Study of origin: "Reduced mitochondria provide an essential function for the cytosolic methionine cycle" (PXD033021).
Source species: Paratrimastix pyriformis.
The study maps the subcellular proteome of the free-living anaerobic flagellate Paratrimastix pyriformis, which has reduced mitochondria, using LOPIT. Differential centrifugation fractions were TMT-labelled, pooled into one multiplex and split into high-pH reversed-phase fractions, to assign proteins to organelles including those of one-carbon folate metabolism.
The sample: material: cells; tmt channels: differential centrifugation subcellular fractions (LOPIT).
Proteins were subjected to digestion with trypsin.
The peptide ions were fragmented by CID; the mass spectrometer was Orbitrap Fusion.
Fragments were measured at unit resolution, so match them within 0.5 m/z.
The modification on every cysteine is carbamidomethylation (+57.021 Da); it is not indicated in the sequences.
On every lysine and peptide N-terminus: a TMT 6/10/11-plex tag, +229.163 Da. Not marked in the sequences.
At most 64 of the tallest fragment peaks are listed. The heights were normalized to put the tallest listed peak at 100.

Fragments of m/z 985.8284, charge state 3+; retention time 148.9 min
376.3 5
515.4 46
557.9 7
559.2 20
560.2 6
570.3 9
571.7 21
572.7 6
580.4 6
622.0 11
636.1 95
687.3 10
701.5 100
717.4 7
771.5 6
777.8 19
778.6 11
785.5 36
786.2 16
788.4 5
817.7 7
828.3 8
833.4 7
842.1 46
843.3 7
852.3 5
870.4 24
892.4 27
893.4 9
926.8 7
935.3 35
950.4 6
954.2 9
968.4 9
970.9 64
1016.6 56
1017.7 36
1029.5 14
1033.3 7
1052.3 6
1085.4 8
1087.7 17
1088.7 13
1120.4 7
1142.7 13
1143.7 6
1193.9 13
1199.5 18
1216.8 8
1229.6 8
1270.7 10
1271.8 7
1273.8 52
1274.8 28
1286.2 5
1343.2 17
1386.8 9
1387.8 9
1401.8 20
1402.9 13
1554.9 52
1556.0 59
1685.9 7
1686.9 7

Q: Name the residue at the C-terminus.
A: That is arginine (R).

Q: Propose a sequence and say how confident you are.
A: DVDFGEHIQMPALGEAPMAFALNPR
Assignment confidence: secure
Alternative assignments: nothing close

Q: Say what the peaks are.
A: {"b7(2+)": 515.4, "y5": 570.3, "b8(2+)": 571.7, "b9(2+)": 636.1, "b10(2+)": 701.5, "y6": 717.4, "y7-NH3": 771.5, "y15(2+)": 777.8, "b12(2+)": 785.5, "y7": 788.4, "b13(2+)": 842.1, "b14(2+)": 870.4, "b6": 892.4, "b6 M+1": 893.4, "b15(2+)": 935.3, "b16(2+)": 970.9, "y9": 1016.6, "y9 M+1": 1017.7, "b7": 1029.5, "y10": 1087.7, "y10 M+1": 1088.7, "b19(2+)": 1120.4, "b8": 1142.7, "b8 M+1": 1143.7, "b20(2+)": 1193.9, "y22(2+)": 1199.5, "y11": 1216.8, "b21(2+)": 1229.6, "b9": 1270.7, "b9 M+1": 1271.8, "y12": 1273.8, "y12 M+1": 1274.8, "y13": 1386.8, "y13 M+1": 1387.8, "b10": 1401.8, "b10 M+1": 1402.9, "y15": 1554.9, "y15 M+1": 1556.0, "y16": 1685.9, "y16 M+1": 1686.9}

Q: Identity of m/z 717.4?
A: It is y6 at m/z 717.4: the last 6 residues (FALNPR), charge 1+.